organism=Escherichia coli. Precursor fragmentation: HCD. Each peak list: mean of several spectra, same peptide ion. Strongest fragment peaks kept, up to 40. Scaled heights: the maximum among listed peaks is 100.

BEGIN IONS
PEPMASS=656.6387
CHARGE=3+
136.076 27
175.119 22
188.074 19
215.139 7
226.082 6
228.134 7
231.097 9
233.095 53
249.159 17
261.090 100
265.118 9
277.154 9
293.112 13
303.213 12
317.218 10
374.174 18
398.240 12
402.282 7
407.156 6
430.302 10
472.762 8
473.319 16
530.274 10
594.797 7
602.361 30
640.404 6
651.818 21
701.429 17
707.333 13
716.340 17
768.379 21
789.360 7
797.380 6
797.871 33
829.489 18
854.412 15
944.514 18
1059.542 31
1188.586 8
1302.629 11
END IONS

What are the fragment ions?
261.090 [b2], 233.095 [a2], 797.871 [y13²⁺], 1059.542 [y9], 602.361 [y5], 136.076 [Imm-Y], 175.119 [y1], 651.818 [y11²⁺], 829.489 [y7], 374.174 [b3], 944.514 [y8], 249.159 [internal-IY-CO], 716.340 [y12²⁺], 701.429 [y6], 473.319 [y4], 854.412 [y14²⁺], 707.333 [y12-H2O²⁺], 293.112 [internal-YE], 303.213 [y2], 1302.629 [y11], 530.274 [y9²⁺], 265.118 [internal-YE-CO], 277.154 [internal-IY], 1188.586 [y10], 472.762 [y8²⁺], 402.282 [y3], 228.134 [internal-QV], 594.797 [y10²⁺], 789.360 [y13-NH3²⁺], 407.156 [internal-YEN]

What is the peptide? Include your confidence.
1. MEIYENEN[+0.9840]DQVEAVKR [almost certain]

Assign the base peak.
Ion: b2. m/z: 261.090. Corresponds to the first 2 residues (ME), charge 1+.

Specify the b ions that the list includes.
b2 and b3.

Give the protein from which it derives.
Ancillary SecYEG translocon subunit (yfgM, P76576), residues 1 to 16.

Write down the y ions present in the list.
y1, y2, y3, y4, y5, y6, y7, y8, y9, y10, y11, y12, y13 and y14.